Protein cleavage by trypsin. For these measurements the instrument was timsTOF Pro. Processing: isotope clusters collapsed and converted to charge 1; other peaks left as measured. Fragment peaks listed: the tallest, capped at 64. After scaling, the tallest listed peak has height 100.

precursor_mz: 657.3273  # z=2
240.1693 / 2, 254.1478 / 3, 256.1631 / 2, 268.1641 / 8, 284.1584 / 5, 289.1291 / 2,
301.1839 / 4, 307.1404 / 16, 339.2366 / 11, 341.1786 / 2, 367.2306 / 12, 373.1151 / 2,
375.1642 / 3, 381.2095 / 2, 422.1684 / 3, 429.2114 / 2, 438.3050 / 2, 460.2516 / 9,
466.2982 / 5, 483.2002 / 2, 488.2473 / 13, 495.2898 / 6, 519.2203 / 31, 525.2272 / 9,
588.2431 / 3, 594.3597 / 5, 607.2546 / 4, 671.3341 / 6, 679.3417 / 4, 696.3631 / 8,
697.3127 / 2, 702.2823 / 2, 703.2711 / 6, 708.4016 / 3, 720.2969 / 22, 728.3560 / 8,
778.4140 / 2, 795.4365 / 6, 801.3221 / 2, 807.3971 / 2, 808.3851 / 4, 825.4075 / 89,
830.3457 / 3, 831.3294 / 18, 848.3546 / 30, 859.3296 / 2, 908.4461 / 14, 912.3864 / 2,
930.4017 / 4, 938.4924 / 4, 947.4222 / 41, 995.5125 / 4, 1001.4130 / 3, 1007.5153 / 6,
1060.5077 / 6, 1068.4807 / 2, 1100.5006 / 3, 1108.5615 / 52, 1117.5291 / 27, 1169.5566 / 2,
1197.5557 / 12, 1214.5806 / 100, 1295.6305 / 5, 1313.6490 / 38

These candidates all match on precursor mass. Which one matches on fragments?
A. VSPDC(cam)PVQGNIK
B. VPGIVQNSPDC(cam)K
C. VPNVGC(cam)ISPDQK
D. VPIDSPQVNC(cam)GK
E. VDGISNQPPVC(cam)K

VPGIVQNSPDC(cam)K, candidate B. Compare the matched b and y ions: 2 for A, 16 for B, 2 for C, 2 for D and 4 for E.

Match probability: 99%
Marked peaks: 254.1478 is b3; 268.1641 is int(PGI); 307.1404 is y2; 339.2366 is a4; 367.2306 is b4; 373.1151 is int(PDC(cam)); 422.1684 is y3; 429.2114 is int(VQNS); 438.3050 is a5; 466.2982 is b5; 495.2898 is int(PGIVQ); 519.2203 is y4; 588.2431 is y5-18; 594.3597 is b6; 702.2823 is y6-18; 703.2711 is y6-17; 708.4016 is b7; 720.2969 is y6; 778.4140 is b8-17; 795.4365 is b8; 830.3457 is y7-18; 831.3294 is y7-17; 848.3546 is y7; 930.4017 is y8-17; 947.4222 is y8; 1007.5153 is b10; 1060.5077 is y9; 1100.5006 is y10-17; 1117.5291 is y10; 1197.5557 is y11-17; 1214.5806 is y11; 1313.6490 is p